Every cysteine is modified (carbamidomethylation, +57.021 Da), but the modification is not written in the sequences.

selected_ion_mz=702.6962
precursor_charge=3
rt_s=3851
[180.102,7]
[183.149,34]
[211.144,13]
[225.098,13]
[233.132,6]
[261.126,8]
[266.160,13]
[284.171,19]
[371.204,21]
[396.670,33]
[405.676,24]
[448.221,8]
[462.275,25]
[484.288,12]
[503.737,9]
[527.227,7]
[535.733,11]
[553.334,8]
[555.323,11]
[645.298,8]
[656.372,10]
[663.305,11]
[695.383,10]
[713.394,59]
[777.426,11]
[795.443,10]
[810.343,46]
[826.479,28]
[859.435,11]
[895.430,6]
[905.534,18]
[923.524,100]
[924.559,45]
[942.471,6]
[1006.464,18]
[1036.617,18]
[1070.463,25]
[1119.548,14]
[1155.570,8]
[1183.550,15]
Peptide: KGDFNTM[+15.9949]LM[+15.9949]LPLGTALSHK - very high
PTMs: oxidation on M7 and oxidation on M9
Formula: C92H152N24O28S2
Precursor error: +0.9 ppm
Matched intensity: 84%
Cleavages seen: 12 of 18
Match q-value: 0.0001
Protein match: Vitellogenin domain-containing protein (DPMN_192633, A0A9D4BFA6)
Species: Dreissena polymorpha
Order taken from the database: K1-F4, N5-T6, L8-M9, H18-K19
Peak assignments:
183.149,int LP-28
211.144,int LP
225.098,int SH
233.132,int M[+15.9949]L-28
261.126,int M[+15.9949]L
266.160,y2-18
284.171,y2
371.204,y3
396.670,b7-18^2
405.676,b7^2
448.221,b4
462.275,y9^2
484.288,y4
527.227,b9-17^2
535.733,b9^2
553.334,int PLGTAL
555.323,y5
645.298,b6-18
656.372,y6
663.305,b6
695.383,y7-18
713.394,y7
810.343,b7
826.479,y8
859.435,b16-18^2
923.524,y9
1006.464,b9-64
1036.617,y10
1070.463,b9
1119.548,b10-64
1183.550,b10

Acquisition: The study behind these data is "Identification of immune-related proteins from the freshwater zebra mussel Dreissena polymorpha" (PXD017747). The sample analysed here came from Dreissena polymorpha. The protease here was trypsin. MS used: Q Exactive HF.